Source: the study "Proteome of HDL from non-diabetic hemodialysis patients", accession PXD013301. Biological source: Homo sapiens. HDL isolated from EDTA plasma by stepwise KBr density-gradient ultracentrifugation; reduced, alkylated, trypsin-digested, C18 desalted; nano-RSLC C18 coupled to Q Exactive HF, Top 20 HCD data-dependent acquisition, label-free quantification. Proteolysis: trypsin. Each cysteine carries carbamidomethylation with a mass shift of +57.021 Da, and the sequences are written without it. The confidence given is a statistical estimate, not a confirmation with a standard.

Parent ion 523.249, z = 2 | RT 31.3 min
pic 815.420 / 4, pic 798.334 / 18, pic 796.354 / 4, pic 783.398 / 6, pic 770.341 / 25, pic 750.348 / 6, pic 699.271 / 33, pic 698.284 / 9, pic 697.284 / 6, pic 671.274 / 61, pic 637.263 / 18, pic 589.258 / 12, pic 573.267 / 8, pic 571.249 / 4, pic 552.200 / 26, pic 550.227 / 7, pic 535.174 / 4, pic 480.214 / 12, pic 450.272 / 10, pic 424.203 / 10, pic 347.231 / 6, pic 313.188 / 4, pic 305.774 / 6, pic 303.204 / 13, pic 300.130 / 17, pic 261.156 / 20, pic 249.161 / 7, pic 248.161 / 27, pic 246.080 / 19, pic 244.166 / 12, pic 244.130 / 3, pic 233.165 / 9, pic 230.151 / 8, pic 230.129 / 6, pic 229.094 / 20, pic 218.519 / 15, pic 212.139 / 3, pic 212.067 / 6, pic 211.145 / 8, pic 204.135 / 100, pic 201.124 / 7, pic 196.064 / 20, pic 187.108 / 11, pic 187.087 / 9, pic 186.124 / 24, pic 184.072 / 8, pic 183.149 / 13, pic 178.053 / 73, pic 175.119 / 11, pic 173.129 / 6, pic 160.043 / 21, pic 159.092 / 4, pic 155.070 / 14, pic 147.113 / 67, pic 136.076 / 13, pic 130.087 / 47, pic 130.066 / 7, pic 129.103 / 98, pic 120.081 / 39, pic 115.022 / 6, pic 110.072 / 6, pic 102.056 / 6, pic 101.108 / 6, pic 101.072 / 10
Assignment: NNALDFVTK with an aluminium ion in place of three protons (+23.958 Da) (unlocalised)
Chance of being right: 0.90
Observed mass: 1044.483 Da
Fragment annotation:
pic 815.420 / 4 (?), pic 798.334 / 18 (b7), pic 796.354 / 4 (?), pic 783.398 / 6 (?), pic 770.341 / 25 (a7), pic 750.348 / 6 (?), pic 699.271 / 33 (b6), pic 698.284 / 9 (?), pic 697.284 / 6 (?), pic 671.274 / 61 (a6), pic 637.263 / 18 (?), pic 589.258 / 12 (?), pic 573.267 / 8 (?), pic 571.249 / 4 (?), pic 552.200 / 26 (b5), pic 550.227 / 7 (?), pic 535.174 / 4 (b5-NH3), pic 480.214 / 12 (?), pic 450.272 / 10 (?), pic 424.203 / 10 (?), pic 347.231 / 6 (y3), pic 313.188 / 4 (?), pic 305.774 / 6 (?), pic 303.204 / 13 (?), pic 300.130 / 17 (b3), pic 261.156 / 20 (?), pic 249.161 / 7 (?), pic 248.161 / 27 (y2), pic 246.080 / 19 (?), pic 244.166 / 12 (?), pic 244.130 / 3 (?), pic 233.165 / 9 (?), pic 230.151 / 8 (y2-H2O), pic 230.129 / 6 (?), pic 229.094 / 20 (b2), pic 218.519 / 15 (?), pic 212.139 / 3 (?), pic 212.067 / 6 (b2-NH3), pic 211.145 / 8 (?), pic 204.135 / 100 (?), pic 201.124 / 7 (?), pic 196.064 / 20 (?), pic 187.108 / 11 (?), pic 187.087 / 9 (?), pic 186.124 / 24 (?), pic 184.072 / 8 (?), pic 183.149 / 13 (?), pic 178.053 / 73 (?), pic 175.119 / 11 (?), pic 173.129 / 6 (?), pic 160.043 / 21 (?), pic 159.092 / 4 (?), pic 155.070 / 14 (?), pic 147.113 / 67 (y1), pic 136.076 / 13 (?), pic 130.087 / 47 (y1-NH3), pic 130.066 / 7 (?), pic 129.103 / 98 (y1-H2O), pic 120.081 / 39 (imm. F), pic 115.022 / 6 (?), pic 110.072 / 6 (?), pic 102.056 / 6 (?), pic 101.108 / 6 (imm. K), pic 101.072 / 10 (?)